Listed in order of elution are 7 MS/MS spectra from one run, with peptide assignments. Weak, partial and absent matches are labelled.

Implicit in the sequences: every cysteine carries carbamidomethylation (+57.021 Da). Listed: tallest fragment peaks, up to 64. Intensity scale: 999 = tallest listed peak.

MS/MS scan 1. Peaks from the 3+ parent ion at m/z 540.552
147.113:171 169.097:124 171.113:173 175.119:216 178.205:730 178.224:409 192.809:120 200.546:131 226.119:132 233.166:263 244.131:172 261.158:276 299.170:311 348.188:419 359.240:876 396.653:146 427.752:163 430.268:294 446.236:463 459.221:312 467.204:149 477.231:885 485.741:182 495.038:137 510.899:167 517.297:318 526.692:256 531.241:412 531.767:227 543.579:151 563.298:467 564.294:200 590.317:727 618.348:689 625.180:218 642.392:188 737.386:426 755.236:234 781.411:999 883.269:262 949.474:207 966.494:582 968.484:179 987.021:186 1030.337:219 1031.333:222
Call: VNKDDEEFIESNK and an iron(III) ion in place of three protons (+52.911 Da), position not fixed by the fragments (prob. 0.90)
Labelled peaks: 147.113 [y1] | 244.131 [y2-NH3] | 261.158 [y2] | 348.188 [y3] | 459.221 [y4-H2O] | 477.231 [y4] | 590.317 [y5] | 625.180 [b5] | 737.386 [y6] | 883.269 [b7] | 1030.337 [b8] | 1031.333 [b8 M+1]

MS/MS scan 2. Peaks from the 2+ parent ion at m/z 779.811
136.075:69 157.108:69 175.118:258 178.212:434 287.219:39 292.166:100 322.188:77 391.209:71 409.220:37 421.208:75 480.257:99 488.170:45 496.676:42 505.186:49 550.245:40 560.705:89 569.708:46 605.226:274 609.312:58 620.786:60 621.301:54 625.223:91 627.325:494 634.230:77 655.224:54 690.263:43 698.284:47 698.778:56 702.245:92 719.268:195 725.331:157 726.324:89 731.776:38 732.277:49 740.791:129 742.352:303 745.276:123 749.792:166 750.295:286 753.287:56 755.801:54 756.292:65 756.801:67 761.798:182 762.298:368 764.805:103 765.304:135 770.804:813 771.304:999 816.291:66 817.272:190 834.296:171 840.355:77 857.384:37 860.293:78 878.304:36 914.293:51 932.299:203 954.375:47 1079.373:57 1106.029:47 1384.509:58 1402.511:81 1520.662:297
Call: no peptide assigned

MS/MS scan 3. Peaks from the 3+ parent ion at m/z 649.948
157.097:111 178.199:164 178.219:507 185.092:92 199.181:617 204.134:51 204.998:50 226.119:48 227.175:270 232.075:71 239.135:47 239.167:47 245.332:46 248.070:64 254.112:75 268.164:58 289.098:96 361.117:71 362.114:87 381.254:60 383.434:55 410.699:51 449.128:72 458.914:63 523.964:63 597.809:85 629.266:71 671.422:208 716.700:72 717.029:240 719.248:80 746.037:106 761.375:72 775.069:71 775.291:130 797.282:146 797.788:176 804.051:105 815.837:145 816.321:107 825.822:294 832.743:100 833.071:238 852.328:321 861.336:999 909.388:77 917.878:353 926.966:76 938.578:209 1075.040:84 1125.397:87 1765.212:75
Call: LLATLCSAEVCQCAEGK with a calcium ion in place of two protons (+37.947 Da) (unlocalised) (prob. 0.40); else something else (prob. 0.60)
Labelled peaks: 199.181 [a2] | 204.134 [y2] | 227.175 [b2] | 232.075 [internal-CA] | 248.070 [internal-CS] | 289.098 [internal-CQ] | 361.117 [internal-CAE] | 381.254 [b4-H2O] | 449.128 [internal-CQC] | 775.291 [y13^2] | 825.822 [y14^2] | 852.328 [y7] | 861.336 [y15^2] | 917.878 [y16^2]

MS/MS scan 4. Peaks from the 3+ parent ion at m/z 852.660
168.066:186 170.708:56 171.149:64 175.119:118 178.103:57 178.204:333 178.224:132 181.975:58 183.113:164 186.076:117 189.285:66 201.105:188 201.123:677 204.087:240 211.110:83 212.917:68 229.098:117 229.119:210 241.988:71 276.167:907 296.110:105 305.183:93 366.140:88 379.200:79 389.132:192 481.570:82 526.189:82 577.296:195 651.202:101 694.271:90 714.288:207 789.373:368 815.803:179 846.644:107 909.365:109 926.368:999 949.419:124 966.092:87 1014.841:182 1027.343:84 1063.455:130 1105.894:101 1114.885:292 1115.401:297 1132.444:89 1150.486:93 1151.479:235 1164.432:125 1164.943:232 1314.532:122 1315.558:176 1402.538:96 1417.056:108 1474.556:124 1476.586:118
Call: EVVSLTEACCAEGADPDCYDTR with a calcium ion in place of two protons (+37.947 Da) (unlocalised) (prob. 0.40); else something else (prob. 0.60)
Labelled peaks: 175.119 [y1] | 201.123 [a2] | 211.110 [b2-H2O] | 229.119 [b2] | 276.167 [y2] | 714.288 [y5] | 926.368 [y7] | 1014.841 [y17^2] | 1105.894 [y19-H2O^2] | 1164.432 [y20^2] | 1164.943 [y20^2 M+1]

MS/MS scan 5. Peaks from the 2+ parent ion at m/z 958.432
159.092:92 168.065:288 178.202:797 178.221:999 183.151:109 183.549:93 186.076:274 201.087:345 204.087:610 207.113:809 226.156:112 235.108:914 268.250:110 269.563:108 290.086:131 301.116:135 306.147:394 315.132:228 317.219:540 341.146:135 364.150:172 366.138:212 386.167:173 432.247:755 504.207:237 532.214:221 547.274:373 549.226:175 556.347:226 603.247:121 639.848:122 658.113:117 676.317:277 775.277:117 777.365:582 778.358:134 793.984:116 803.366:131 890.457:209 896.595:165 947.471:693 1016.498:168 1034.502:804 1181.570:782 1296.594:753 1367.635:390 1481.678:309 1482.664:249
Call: AYAENADFSGLTEDN[Deamidated]GLK (prob. 0.99)
Elemental formula: C82H122N20O33
Labelled peaks: 201.087 [internal-AE] | 207.113 [a2] | 235.108 [b2] | 301.116 [internal-NAD] | 306.147 [b3] | 315.132 [internal-AEN] | 317.219 [y3] | 364.150 [internal-YAE] | 386.167 [internal-AENA] | 432.247 [y4] | 547.274 [y5] | 549.226 [b5] | 603.247 [b6-NH3] | 676.317 [y6] | 777.365 [y7] | 890.457 [y8] | 947.471 [y9] | 1016.498 [y10-H2O] | 1034.502 [y10] | 1181.570 [y11] | 1296.594 [y12] | 1367.635 [y13] | 1481.678 [y14]

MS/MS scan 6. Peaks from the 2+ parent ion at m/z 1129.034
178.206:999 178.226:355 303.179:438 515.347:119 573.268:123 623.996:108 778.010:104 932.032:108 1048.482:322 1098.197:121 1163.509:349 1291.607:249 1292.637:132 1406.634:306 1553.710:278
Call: SMGITTLFDKN[Deamidated]GNMAGISDQR (prob. 0.90)
Elemental formula: C93H153N27O34S2
Labelled peaks: 303.179 [y2] | 573.268 [b6-H2O] | 1048.482 [y10] | 1163.509 [y11] | 1291.607 [y12] | 1406.634 [y13] | 1553.710 [y14]

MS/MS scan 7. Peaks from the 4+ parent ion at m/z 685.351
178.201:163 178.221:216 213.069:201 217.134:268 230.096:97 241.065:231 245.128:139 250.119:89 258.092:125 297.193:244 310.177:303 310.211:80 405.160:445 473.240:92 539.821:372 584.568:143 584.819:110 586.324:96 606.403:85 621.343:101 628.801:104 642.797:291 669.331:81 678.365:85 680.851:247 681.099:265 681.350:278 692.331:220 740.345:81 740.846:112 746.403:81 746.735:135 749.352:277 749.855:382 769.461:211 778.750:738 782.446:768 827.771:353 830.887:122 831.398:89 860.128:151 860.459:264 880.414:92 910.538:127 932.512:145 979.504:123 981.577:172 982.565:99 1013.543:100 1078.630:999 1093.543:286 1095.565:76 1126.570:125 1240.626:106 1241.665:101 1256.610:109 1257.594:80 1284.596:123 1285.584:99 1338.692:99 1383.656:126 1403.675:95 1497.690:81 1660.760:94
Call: CPFPLRPDN[Ammonia-loss]GFVNYPAKPVLYYK (prob. 0.65); else something else (prob. 0.35)
Labelled peaks: 217.134 [internal-PF-CO] | 230.096 [a2] | 245.128 [internal-PF] | 258.092 [b2] | 297.193 [internal-PAK] | 310.177 [y2] | 310.211 [internal-PVL] | 405.160 [b3] | 473.240 [y3] | 539.821 [y9^2] | 586.324 [y4] | 606.403 [internal-PAKPVL] | 642.797 [b11^2] | 678.365 [y11^2] | 680.851 [precursor-H2O^4] | 681.099 [precursor-NH3^4] | 681.350 [precursor-NH3^4 M+1] | 692.331 [b12^2] | 740.345 [b13-H2O^2] | 740.846 [b13-NH3^2] | 746.403 [y19^3] | 746.735 [y19^3 M+1] | 749.352 [b13^2] | 749.855 [b13^2 M+1] | 778.750 [y20^3] | 782.446 [y6] | 827.771 [y21^3] | 830.887 [b14^2] | 860.128 [y22^3] | 860.459 [y22^3 M+1] | 910.538 [y7] | 981.577 [y8] | 1078.630 [y9] | 1284.596 [b11] | 1383.656 [b12] | 1497.690 [b13] | 1660.760 [b14]

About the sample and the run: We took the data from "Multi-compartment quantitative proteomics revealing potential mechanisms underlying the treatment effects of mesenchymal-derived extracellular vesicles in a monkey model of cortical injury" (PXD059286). The sample derives from Macaca mulatta. Aged female rhesus monkeys received a cortical injury to the hand area of primary motor cortex and were given intravenous vehicle (PBS) or mesenchymal stromal cell-derived extracellular vesicles; brain tissue, CSF and plasma proteomes were profiled over time. These runs are depleted plasma collected 14 days after injury, before the second infusion, from six monkeys. Conditions of this sample: material: depleted plasma; health: cortical injury of primary motor cortex; time: 14 days after injury (before second infusion). Enzyme used for proteolysis: trypsin. MS2 spectra: HCD, acquired on Orbitrap Fusion Lumos.